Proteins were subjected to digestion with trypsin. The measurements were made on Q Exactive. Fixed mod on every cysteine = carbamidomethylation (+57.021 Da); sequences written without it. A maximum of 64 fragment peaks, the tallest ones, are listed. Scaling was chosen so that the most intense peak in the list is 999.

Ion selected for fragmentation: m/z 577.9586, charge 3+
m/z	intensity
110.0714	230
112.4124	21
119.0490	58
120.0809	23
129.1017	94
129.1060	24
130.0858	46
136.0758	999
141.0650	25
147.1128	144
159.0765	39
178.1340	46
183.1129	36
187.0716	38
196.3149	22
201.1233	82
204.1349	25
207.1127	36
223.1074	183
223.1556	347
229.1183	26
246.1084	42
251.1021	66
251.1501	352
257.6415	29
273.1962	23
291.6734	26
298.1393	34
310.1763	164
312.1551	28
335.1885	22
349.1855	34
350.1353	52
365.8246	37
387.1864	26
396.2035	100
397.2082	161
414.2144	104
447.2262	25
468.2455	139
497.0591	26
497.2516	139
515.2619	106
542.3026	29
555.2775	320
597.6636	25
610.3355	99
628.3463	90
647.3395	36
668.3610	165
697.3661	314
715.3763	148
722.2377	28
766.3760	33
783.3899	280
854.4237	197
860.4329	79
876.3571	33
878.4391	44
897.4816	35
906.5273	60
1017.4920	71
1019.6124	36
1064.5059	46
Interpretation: HIYTLSYADLSASYK, near certain, 99%
Modified residues: none; Elemental formula: C80H118N18O25; Mass error: +1.4 ppm; Explained intensity: 87%; Cleavages seen: 13 of 14; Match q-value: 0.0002; Precursor neutral mass: 1730.854 Da
Matched peaks:
110.0714	230	imm. H
112.4124	21	unassigned
119.0490	58	unassigned
120.0809	23	unassigned
129.1017	94	y_1-H2O
129.1060	24	unassigned
130.0858	46	y_1-NH3
136.0758	999	imm. Y
141.0650	25	int(SA-H2O)
147.1128	144	y_1
159.0765	39	int(SA)
178.1340	46	unassigned
183.1129	36	int(LS-H2O)
187.0716	38	int(AD)
196.3149	22	unassigned
201.1233	82	int(LS)
204.1349	25	unassigned
207.1127	36	unassigned
223.1074	183	int(SY-CO)
223.1556	347	a_2
229.1183	26	int(DL)
246.1084	42	int(SAS)
251.1021	66	int(SY)
251.1501	352	b_2
257.6415	29	unassigned
273.1962	23	unassigned
291.6734	26	unassigned
298.1393	34	unassigned
310.1763	164	y_2
312.1551	28	unassigned
335.1885	22	unassigned
349.1855	34	b_6-H2O^2
350.1353	52	int(YAD)
365.8246	37	unassigned
387.1864	26	int(ADLS)
396.2035	100	b_3-H2O
397.2082	161	y_3
414.2144	104	b_3
447.2262	25	unassigned
468.2455	139	y_4
497.0591	26	unassigned
497.2516	139	b_4-H2O
515.2619	106	b_4
542.3026	29	unassigned
555.2775	320	y_5
597.6636	25	unassigned
610.3355	99	b_5-H2O
628.3463	90	b_5
647.3395	36	unassigned
668.3610	165	y_6
697.3661	314	b_6-H2O
715.3763	148	b_6
722.2377	28	unassigned
766.3760	33	unassigned
783.3899	280	y_7
854.4237	197	y_8
860.4329	79	b_7-H2O
876.3571	33	unassigned
878.4391	44	b_7
897.4816	35	unassigned
906.5273	60	unassigned
1017.4920	71	y_9
1019.6124	36	unassigned
1064.5059	46	b_9